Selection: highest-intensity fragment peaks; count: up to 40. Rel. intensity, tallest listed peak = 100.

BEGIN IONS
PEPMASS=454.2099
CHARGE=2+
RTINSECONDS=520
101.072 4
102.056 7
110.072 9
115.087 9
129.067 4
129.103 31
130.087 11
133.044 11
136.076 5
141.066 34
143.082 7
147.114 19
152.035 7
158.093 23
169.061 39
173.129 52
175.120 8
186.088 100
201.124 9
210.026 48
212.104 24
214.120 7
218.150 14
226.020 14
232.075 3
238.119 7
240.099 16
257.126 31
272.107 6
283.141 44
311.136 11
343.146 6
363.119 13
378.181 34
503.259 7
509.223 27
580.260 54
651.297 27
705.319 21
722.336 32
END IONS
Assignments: y1 +K (147.114), y2 +A (218.150), y3 +C(+57.02) (378.181), y4 +M (509.223), y5 +A (580.260), y6 +A (651.297), y7 +A (722.336), b2 +AN (186.088), b3 +A (257.126), y1-H2O (129.103), y1-NH3 (130.087), y2-NH3 (201.124), b2-NH3 (169.061), b3-NH3 (240.099), b4-NH3 (311.136), a2 (158.093), internal AA-CO (115.087), internal AA (143.082), internal AAA (214.120), internal C(+57.02)A (232.075), internal AMC(+57.02) (363.119), immonium C(cam) (133.044)
Proposed peptide: ANAAAMC(+57.02)AK
Estimated probability: 99%
Other possibilities: none close
Mods: carbamidomethylation on C7; Formula: C35H62N12O12S2; Theoretical neutral mass: 906.4052 Da; Precursor error: +0.1 ppm; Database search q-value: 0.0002; From protein: Protein SON (SON, P18583); Taxon: Homo sapiens; Observed mass: 906.405 Da; Order not fixed by the main ion series: A1-N2

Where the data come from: Sample source (organism): Homo sapiens. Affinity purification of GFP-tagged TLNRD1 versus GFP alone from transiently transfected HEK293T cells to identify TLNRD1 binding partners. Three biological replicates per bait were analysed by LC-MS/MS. Experimental condition: strain: HEK293T; material: cell lysate; genotype: transient expression of GFP; treatment: GFP bait (control); medium: DMEM with 10% fetal bovine serum; extract: GFP-Trap pulldown. Proteins were subjected to digestion with trypsin. Instrument: Orbitrap Fusion Lumos, HCD.